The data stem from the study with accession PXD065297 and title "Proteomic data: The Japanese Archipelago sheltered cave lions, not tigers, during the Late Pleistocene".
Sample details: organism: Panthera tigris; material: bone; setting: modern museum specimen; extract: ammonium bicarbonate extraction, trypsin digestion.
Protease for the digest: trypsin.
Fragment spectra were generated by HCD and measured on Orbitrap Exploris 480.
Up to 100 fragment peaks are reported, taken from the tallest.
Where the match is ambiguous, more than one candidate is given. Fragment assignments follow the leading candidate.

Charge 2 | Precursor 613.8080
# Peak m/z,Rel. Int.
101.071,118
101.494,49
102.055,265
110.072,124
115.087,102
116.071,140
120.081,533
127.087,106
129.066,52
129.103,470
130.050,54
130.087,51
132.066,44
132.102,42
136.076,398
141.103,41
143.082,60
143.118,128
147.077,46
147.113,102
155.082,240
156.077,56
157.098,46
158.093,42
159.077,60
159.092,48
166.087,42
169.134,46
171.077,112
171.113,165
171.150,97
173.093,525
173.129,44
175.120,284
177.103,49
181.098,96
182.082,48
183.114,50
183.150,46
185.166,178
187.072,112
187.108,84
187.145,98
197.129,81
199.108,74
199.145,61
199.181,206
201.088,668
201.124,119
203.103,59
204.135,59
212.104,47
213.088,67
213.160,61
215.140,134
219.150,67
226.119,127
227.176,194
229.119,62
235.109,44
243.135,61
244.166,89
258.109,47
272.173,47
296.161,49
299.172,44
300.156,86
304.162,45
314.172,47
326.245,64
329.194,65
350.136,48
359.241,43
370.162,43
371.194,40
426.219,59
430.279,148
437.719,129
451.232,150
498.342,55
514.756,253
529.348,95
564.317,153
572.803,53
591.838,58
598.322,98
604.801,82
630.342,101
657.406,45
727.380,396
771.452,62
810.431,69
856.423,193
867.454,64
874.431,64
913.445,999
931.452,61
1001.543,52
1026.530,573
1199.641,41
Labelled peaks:
  913.445 y7
  201.088 b2
  1026.530 y8
  120.081 imm(F)
  173.093 a2
  136.076 imm(Y)
  727.380 y5
  175.120 y1
  102.055 imm(E)
  856.423 y6
  171.113 int(LG)
  564.317 y4
  451.232 y3
  215.140 int(EL-CO)
  143.118 int(LG-CO)
  187.072 int(GE)
  300.156 int(ELG)
  604.801 prec-H2O++
  243.135 int(EL)
  159.077 int(GE-CO)
  296.161 b3-H2O
  350.136 int(GEY)
  314.172 b3
  304.162 y2
  158.093 y1-NH3
  371.194 b4
Suggested sequence: AELGEYLFER, probability 0.99
Theoretical neutral mass: 1225.5979 Da; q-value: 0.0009; Observed mass: 1225.601 Da; Order not fixed by the main ion series: A1-E2